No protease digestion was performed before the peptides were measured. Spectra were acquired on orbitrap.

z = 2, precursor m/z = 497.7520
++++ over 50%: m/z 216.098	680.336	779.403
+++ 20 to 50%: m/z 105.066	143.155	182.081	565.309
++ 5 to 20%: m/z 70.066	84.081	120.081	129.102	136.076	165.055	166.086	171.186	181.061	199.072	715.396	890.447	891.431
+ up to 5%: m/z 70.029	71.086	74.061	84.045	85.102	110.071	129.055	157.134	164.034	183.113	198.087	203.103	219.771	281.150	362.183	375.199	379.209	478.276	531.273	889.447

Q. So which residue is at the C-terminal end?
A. Phenylalanine, symbol F.

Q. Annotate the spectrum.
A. y1 at 166.086, y3 at 379.209, y4 at 478.276, y5 at 565.309, y6 at 680.336, y7 at 779.403, b2 at 216.098, y3-NH3 at 362.183, y8-H2O at 889.447, b2-H2O at 198.087, b2-NH3 at 199.072, imm. Q-NH3 at 84.045, imm. F at 120.081

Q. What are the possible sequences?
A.
#1 SQVDSVRGF, confident, 99%